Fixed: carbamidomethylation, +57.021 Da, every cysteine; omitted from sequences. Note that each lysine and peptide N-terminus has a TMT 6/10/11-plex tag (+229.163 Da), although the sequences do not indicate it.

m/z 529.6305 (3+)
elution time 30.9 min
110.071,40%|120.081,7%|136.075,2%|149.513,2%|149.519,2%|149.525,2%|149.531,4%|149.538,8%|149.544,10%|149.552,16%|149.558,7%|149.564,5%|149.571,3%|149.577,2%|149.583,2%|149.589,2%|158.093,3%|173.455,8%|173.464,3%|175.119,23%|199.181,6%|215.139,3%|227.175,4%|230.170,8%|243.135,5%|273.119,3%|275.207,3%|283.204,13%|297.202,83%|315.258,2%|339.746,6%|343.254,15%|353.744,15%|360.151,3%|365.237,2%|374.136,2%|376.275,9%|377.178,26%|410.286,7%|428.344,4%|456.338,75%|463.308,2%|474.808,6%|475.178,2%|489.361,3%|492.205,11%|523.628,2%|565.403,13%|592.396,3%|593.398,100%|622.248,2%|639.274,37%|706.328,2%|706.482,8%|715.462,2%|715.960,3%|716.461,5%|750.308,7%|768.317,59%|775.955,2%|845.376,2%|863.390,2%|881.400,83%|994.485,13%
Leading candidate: LLHILEFDSDR
Match confidence: very strong
Elemental formula: C69[13C]4H116N17[15N]O21 | Theoretical neutral mass: 1585.8667 Da | Precursor mass error: +1.9 ppm | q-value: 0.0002 | Protein match: Phospholipid-transporting ATPase IF (ATP11B, Q9Y2G3) | Protein positions: 566-576 | Measured neutral mass: 1585.870 Da | Order taken from the database: S9-D10
Assigned peaks: 110.071 -> Imm-H; 120.081 -> Imm-F; 158.093 -> y1-17; 175.119 -> y1; 199.181 -> IL-28 internal; 215.139 -> LE-28 internal; 227.175 -> IL internal; 230.170 -> tag ion; 243.135 -> LE internal; 273.119 -> y2-17; 297.202 -> b3^2; 315.258 -> a1; 343.254 -> b1; 353.744 -> b4^2; 360.151 -> y3-17; 377.178 -> y3; 410.286 -> b5^2; 428.344 -> a2; 456.338 -> b2; 474.808 -> b6^2; 475.178 -> y4-17; 492.205 -> y4; 523.628 -> prec-18^3; 565.403 -> a3; 593.398 -> b3; 622.248 -> y5-17; 639.274 -> y5; 706.482 -> b4; 750.308 -> y6-18; 768.317 -> y6; 863.390 -> y7-18; 881.400 -> y7; 994.485 -> y8

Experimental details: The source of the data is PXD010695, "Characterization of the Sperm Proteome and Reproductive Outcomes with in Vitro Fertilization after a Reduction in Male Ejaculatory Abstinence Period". The sample was sourced from Homo sapiens. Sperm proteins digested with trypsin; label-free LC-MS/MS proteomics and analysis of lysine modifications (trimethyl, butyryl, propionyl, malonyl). Sample details: material: sperm from semen; clinical group: normal. Proteins were subjected to digestion with trypsin. The mass spectrometer used was Orbitrap Fusion, with HCD as the fragmentation method.